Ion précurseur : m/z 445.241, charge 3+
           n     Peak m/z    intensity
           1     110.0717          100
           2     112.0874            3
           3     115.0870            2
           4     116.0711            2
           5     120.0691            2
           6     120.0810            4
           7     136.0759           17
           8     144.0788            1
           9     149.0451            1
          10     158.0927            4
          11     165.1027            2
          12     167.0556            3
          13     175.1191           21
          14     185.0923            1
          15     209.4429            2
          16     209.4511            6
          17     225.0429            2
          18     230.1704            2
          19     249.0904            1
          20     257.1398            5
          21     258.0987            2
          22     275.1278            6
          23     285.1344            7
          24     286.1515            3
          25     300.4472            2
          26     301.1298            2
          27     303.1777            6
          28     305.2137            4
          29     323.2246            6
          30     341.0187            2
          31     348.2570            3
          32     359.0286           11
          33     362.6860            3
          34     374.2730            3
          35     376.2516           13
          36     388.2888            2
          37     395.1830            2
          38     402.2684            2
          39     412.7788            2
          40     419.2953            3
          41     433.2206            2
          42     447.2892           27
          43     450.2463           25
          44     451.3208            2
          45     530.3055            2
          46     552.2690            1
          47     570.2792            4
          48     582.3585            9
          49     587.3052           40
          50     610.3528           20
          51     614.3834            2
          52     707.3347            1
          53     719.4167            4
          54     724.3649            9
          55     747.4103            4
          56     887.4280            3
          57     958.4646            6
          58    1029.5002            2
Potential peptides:
1) (+304.21)-AAYHHFQR (confidence 0.99)
Calculated mass: 1332.7012 Da; Explained intensity: 83%; Backbone bonds with an ion: 7 of 7; Organism: Homo sapiens; Measured neutral mass: 1332.701 Da; Residues the ladder does not order: none
Annotated peaks:
mz,ion
110.0717,immonium H
112.0874,immonium R-17
120.0810,immonium F
136.0759,immonium Y
158.0927,y1-17
175.1191,y1
257.1398,internal HF-28
275.1278,internal HH
285.1344,internal HF
286.1515,y2-17
301.1298,internal YH
303.1777,y2
305.2137,cleaved tag
348.2570,a1
362.6860,y5^2+
376.2516,b1
419.2953,a2
433.2206,y3-17
447.2892,b2
450.2463,y3
570.2792,y4-17
582.3585,a3
587.3052,y4
610.3528,b3
707.3347,y5-17
719.4167,a4
724.3649,y5
747.4103,b4
887.4280,y6
958.4646,y7

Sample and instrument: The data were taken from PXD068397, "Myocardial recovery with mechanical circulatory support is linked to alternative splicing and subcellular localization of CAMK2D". The sample analysed here came from Homo sapiens. Digestion protease: trypsin. The spectra were recorded on Q Exactive HF-X. Fragments with a clear isotope pattern were recalculated as singly charged ions.